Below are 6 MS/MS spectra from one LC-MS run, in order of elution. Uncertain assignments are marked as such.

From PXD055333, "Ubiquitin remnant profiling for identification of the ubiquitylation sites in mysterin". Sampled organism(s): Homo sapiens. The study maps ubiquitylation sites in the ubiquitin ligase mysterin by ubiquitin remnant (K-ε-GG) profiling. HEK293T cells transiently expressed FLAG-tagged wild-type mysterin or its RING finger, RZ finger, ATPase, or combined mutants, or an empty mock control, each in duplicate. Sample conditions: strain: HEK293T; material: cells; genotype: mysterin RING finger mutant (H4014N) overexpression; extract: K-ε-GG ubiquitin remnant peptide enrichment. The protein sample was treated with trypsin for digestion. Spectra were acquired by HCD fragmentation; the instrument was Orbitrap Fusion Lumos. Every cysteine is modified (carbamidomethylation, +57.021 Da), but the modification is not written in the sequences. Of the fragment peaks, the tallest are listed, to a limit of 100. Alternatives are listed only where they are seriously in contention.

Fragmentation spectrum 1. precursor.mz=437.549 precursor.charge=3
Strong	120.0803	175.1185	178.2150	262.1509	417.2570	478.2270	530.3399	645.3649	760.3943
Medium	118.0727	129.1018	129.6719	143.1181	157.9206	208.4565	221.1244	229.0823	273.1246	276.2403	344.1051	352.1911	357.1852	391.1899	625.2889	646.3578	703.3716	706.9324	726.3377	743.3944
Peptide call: NK(gg)VETFSESR
Match confidence: secure
Other possibilities: none close
Peaks accounted for: 120.0803: F immonium; 175.1185: y1; 262.1509: y2; 357.1852: b2; 391.1899: y3; 478.2270: y4; 625.2889: y5; 726.3377: y6

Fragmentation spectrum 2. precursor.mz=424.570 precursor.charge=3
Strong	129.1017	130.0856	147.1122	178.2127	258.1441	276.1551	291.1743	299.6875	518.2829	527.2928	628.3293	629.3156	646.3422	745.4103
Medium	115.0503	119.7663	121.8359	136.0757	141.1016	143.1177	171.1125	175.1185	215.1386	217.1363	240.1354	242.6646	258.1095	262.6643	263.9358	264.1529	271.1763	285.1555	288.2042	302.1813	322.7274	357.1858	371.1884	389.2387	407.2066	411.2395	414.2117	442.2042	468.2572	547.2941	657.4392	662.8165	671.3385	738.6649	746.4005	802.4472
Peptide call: LGNK(gg)VQELEK
Match confidence: secure
Other possibilities: none close
Peaks accounted for: 129.1017: y1-18; 130.0856: y1-17; 143.1177: a2; 147.1122: y1; 171.1125: b2; 258.1095: internal-QE; 258.1441: y2-18; 264.1529: b4^2+; 276.1551: y2; 285.1555: b3; 357.1858: internal-NK(gg); 389.2387: y3; 414.2117: internal-GNK(gg); 518.2829: y4; 527.2928: b4; 628.3293: y5-18; 629.3156: y5-17; 646.3422: y5; 745.4103: y6

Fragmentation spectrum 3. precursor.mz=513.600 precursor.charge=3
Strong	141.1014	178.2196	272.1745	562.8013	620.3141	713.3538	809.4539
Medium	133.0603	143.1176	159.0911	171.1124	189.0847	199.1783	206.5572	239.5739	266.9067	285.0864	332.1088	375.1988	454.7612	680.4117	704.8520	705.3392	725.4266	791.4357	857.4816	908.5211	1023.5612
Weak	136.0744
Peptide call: LWDTDVEYKK(gg)K
Match confidence: uncertain
Other possibilities: LWDTDVEYK(gg)KK, outside chance; LWDTDVEYKKK(gg), outside chance
Localization is not certain.
Peaks accounted for for the first candidate: 136.0744: Y immonium; 159.0911: W immonium; 272.1745: a2; 332.1088: internal-DTD; 454.7612: y6^2+; 562.8013: y8^2+; 620.3141: y9^2+; 680.4117: y4; 713.3538: y10^2+; 791.4357: y5-18; 809.4539: y5; 908.5211: y6

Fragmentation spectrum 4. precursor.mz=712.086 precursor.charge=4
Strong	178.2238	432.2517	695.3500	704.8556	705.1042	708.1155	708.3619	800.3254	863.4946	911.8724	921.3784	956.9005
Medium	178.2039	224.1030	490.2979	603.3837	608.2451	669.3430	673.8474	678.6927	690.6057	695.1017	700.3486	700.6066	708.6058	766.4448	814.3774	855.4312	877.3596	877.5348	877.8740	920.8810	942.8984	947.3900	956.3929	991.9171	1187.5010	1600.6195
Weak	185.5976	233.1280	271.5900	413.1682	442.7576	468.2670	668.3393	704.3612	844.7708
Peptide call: YCRPESQEHPEADPGSAAPYLK(gg)TK
Match confidence: favoured
Other possibilities: YCRPESQEHPEADPGSAAPYLKTK(gg), outside chance
Localization is not certain.
Peaks accounted for for the first candidate: 413.1682: internal-PEAD; 432.2517: y6^2+; 490.2979: y3; 603.3837: y4; 708.3619: y13-17^2+; 766.4448: y5; 800.3254: b13^2+; 863.4946: y6; 877.3596: b15^2+; 911.8724: b16-18^2+; 920.8810: b16^2+; 921.3784: b7; 947.3900: b17-18^2+; 956.3929: b17^2+; 956.9005: b17^2+ iso1; 991.9171: b18^2+; 1187.5010: b9

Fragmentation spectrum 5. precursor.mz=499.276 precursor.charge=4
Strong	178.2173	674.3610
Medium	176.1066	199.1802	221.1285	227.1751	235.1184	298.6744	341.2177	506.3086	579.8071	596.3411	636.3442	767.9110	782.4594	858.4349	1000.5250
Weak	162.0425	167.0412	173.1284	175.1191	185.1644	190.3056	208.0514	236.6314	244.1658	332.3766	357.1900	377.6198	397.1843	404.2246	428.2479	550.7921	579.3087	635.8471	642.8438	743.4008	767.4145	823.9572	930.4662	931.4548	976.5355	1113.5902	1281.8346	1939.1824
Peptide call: FTVISVPHLPEK(gg)QATGR
Match confidence: probable
Other possibilities: none close
Peaks accounted for: 175.1191: y1; 221.1285: a2; 404.2246: y4; 674.3610: y11^2+; 767.4145: y13^2+; 767.9110: y13^2+ iso1; 823.9572: y14^2+; 1000.5250: y8; 1113.5902: y9

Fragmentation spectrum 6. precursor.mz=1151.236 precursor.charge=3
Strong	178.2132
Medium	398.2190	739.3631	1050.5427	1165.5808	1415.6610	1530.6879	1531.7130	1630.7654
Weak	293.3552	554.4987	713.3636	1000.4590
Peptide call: SVGK(gg)SSLTIQFVEGQFVDSYDPTIENTFTK
Match confidence: uncertain
Other possibilities: none close
Peaks accounted for: 739.3631: y6; 1050.5427: y9; 1165.5808: y10; 1415.6610: y12; 1530.6879: y13